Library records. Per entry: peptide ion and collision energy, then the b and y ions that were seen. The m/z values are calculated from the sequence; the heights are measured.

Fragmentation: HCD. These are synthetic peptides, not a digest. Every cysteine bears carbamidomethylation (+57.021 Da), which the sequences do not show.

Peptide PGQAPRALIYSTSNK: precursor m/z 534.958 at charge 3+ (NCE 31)
147.113	132	y1
155.081	151	b2
261.156	114	y2
283.140	174	b3
304.169	24	b6++
339.688	29	b7++
348.188	77	y3
350.169	20	y6++
354.177	59	b4
396.230	141	b8++
449.235	67	y4
451.230	5	b5
452.772	129	b9++
463.253	5	y8++
534.303	172	b10++
536.267	153	y5
576.822	13	y10++
577.819	38	b11++
607.331	8	b6
625.349	202	y11++
628.343	5	b12++
660.867	276	y12++
678.368	14	b7
699.331	174	y6
724.896	283	y13++
728.881	11	b14++
753.407	999	y14++
791.452	110	b8
812.415	37	y7
904.536	118	b9
925.499	10	y8
996.536	11	y9
1067.600	25	b10
1154.632	13	b11
1249.690	4	y11

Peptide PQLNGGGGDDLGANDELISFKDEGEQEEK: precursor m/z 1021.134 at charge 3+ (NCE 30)
147.113	75	y1
226.119	999	b2
276.155	49	y2
339.203	303	b3
453.246	224	b4
663.296	274	y11++
719.321	221	y6
719.838	58	y12++
776.380	58	y13++
796.358	67	b9
848.363	183	y7
911.385	254	b10
955.437	103	y16++
963.390	305	y8
1019.466	254	y18++
1076.008	153	y19++
1091.485	240	y9
1133.521	81	y20++
1219.546	71	y22++
1238.554	167	y10
1305.078	258	y25++
1325.586	630	y11
1362.099	222	y26++
1418.641	234	y27++

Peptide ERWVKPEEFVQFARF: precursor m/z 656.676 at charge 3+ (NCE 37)
166.086	423	y1
286.151	276	b2
286.153	276	b4++
322.187	241	y2
393.224	237	y3
398.727	123	b6++
472.230	240	b3
527.769	67	b8++
540.293	371	y4
571.299	741	b4
601.304	188	b9++
668.352	999	y5
699.394	885	b5
767.420	854	y6
914.488	709	y7
925.489	123	b7
1043.531	295	y8
1172.573	197	y9
1269.626	220	y10

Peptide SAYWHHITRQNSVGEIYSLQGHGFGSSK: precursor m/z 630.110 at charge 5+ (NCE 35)
147.113	572	y1
159.076	681	b2
234.145	298	y2
321.177	78	y3
322.140	157	b3
323.143	63	b5++
360.177	340	y7++
378.198	281	y4
388.688	175	y8++
452.717	325	y9++
494.573	110	b12+++
509.259	380	y10++
525.267	181	y5
546.603	64	b14+++
552.775	663	y11++
582.288	796	y6
634.307	774	y12++
640.818	64	b10++
645.278	142	b5
690.849	163	y13++
697.839	337	b11++
719.347	422	y7
741.355	475	b12++
748.371	190	b19+++
751.373	76	y21+++
776.369	999	y8
790.889	227	b13++
819.400	330	b14++
834.754	93	y23+++
883.922	878	b15++
904.427	325	y9
940.464	180	b16++
1017.511	144	y10
1104.543	226	y11
1267.607	127	y12

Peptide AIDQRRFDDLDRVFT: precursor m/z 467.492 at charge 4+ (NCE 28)
120.066	300	y1
185.128	42	b2
267.134	57	y2
300.155	21	b3
370.712	9	b6++
373.184	22	b9+++
444.246	3	b7++
501.255	975	b12+++
501.759	89	b8++
522.303	55	y4
523.271	238	y12+++
534.278	477	b13+++
559.273	573	b9++
561.613	445	y13+++
583.301	999	b14+++
584.315	77	b5
599.308	219	y14+++
615.815	38	b10++
637.330	143	y5
673.328	52	b11++
750.414	11	y6
751.379	6	b12++
800.913	8	b13++
865.441	8	y7

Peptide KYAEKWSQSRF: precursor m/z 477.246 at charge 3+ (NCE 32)
166.086	52	y1
292.166	19	b2
322.187	25	y2
363.203	16	b3
405.698	16	y6++
409.219	159	y3
447.229	24	b7++
469.746	183	y7++
492.245	60	b4
534.267	72	y8++
537.278	256	y4
569.786	280	y9++
620.340	53	b5
624.310	999	y5
651.317	429	y10++
810.389	638	y6
938.484	135	y7
1067.527	69	y8
1138.564	20	y9

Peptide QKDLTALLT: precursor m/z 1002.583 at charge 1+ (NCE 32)
233.150	49	y2
257.161	251	b2
372.188	870	b3
485.272	465	b4
586.320	428	b5
657.357	679	b6
770.441	999	b7
883.525	711	b8

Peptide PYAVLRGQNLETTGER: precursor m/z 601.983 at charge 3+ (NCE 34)
175.119	85	y1
231.619	2	y4++
261.123	138	b2
282.143	2	y5++
304.162	5	y2
332.160	82	b3
350.711	4	b6++
361.183	24	y3
431.229	11	b4
443.251	8	b8++
462.231	31	y4
500.272	24	b9++
524.257	1	y9++
544.313	1	b5
556.814	6	b10++
563.278	116	y5
621.336	6	b11++
630.818	31	y11++
687.360	126	y12++
692.321	85	y6
700.414	3	b6
722.383	2	b13++
736.894	206	y13++
750.894	14	b14++
757.436	3	b7
772.413	999	y14++
805.405	28	y7
815.415	4	b15++
853.945	716	y15++
885.494	8	b8
919.448	21	y8
999.537	23	b9
1047.506	7	y9
1104.528	49	y10
1112.621	4	b10
1241.664	4	b11
1342.711	2	b12

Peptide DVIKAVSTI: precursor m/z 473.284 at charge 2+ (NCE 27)
132.102	784	y1
215.103	636	b2
233.150	611	y2
320.182	110	y3
328.187	150	b3
456.282	74	b4
527.319	260	b5
618.382	376	y6
626.387	397	b6
713.419	241	b7
731.466	999	y7
814.467	248	b8

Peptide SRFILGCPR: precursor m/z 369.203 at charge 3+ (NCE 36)
136.589	21	y2++
175.119	344	y1
216.605	9	y3++
244.140	536	b2
272.172	365	y2
391.209	491	b3
432.202	86	y3
489.224	999	y4
504.293	474	b4
602.308	216	y5
617.377	30	b5
674.398	37	b6

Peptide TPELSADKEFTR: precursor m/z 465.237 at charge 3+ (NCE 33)
175.119	999	y1
199.108	460	b2
276.167	189	y2
340.690	193	y5++
423.235	646	y3
433.722	155	y7++
477.238	591	y8++
528.266	171	b5
533.780	573	y9++
552.278	597	y4
598.301	472	y10++
599.304	173	b6
646.828	377	y11++
680.373	232	y5
795.400	222	y6
866.437	115	y7
953.469	350	y8

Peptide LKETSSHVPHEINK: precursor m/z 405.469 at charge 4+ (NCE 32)
147.113	243	y1
242.186	89	b2
261.156	358	y2
320.674	218	y5++
325.179	67	y8+++
354.189	45	y9+++
369.201	544	y6++
371.229	35	b3
372.865	27	b10+++
374.240	203	y3
383.200	116	y10+++
392.203	90	b7++
415.879	46	b11+++
416.883	54	y11+++
418.735	86	y7++
441.738	30	b8++
472.277	14	b4
487.264	92	y8++
490.264	16	b9++
491.588	14	b13+++
502.595	77	y13+++
503.282	327	y4
530.780	81	y9++
558.793	62	b10++
574.296	101	y10++
624.820	91	y11++
640.341	229	y5
646.341	13	b6
689.341	63	y12++
737.394	999	y6
783.400	44	b7
836.462	80	y7
882.468	39	b8

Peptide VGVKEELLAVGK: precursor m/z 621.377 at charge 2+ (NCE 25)
147.113	171	y1
157.097	66	b2
204.134	999	y2
256.166	86	b3
303.203	393	y3
374.240	286	y4
378.219	9	b7++
384.261	88	b4
434.761	49	b8++
470.279	128	b9++
487.324	106	y5
493.798	661	y9++
513.303	122	b5
519.813	25	b10++
543.332	350	y10++
548.324	16	b11++
571.843	615	y11++
600.408	123	y6
642.346	97	b6
729.451	194	y7
755.430	122	b7
858.493	492	y8
868.514	202	b8
939.551	364	b9
986.588	216	y9
1038.619	398	b10
1085.656	19	y10
1095.641	102	b11
1142.678	24	y11

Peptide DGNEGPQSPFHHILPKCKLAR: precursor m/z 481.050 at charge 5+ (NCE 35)
173.056	230	b2
175.119	543	y1
244.171	11	y4++
246.156	114	y2
287.099	171	b3
291.509	13	y7+++
324.187	224	y5++
359.240	217	y3
388.234	92	y6++
412.585	206	y10+++
416.141	130	b4
436.760	999	y7++
458.271	289	y11+++
473.163	181	b5
487.335	240	y4
493.302	219	y8++
507.294	143	y12+++
539.645	466	y13+++
549.844	121	y9++
568.656	474	y14+++
570.215	34	b6
611.342	40	y15+++
618.374	309	y10++
643.693	25	y16+++
647.366	345	y5
686.903	184	y11++
719.362	61	b19+++
760.438	102	y12++
775.461	86	y6
808.964	63	y13++
852.480	52	y14++
872.513	331	y7
985.598	129	y8
1098.682	54	y9
1235.740	15	y10